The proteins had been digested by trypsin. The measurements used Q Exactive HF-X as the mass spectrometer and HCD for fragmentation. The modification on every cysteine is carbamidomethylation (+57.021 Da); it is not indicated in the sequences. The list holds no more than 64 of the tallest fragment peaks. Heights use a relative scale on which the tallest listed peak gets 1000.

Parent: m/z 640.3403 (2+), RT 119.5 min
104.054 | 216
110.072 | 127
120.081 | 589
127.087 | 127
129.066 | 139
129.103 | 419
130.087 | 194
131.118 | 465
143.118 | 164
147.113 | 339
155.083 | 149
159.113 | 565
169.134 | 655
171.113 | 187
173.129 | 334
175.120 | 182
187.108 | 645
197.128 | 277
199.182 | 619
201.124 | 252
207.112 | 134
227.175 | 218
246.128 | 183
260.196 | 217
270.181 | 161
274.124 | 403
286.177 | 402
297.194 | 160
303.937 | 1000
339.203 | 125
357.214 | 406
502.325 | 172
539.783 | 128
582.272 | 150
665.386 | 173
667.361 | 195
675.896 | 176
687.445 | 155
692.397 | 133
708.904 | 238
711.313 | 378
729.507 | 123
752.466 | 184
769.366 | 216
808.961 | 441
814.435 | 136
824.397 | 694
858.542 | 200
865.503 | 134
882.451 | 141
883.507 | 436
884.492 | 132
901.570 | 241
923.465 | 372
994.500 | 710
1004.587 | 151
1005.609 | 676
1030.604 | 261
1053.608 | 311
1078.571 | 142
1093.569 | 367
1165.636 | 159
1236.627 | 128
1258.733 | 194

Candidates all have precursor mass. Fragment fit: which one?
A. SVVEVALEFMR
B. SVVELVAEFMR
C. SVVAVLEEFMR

Candidate C.

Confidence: high, 99%
Fragment annotation:
immonium M: 104.054
immonium F: 120.081
a2: 159.113
y1: 175.120
b2: 187.108
int VVA: 270.181
b3: 286.177
b4-H2O: 339.203
b4: 357.214
y4: 582.272
y5: 711.313
y6: 824.397
y7: 923.465
y8: 994.500
y9: 1093.569
Probable co-eluting peptide: AGPVLSVSHGMGIPSIGIMLHELIK (4+, m/z 639.86): b2 129.066, y1 147.113, y2 260.196, y4 502.325, y6 752.466, y7 883.507, y9 1053.608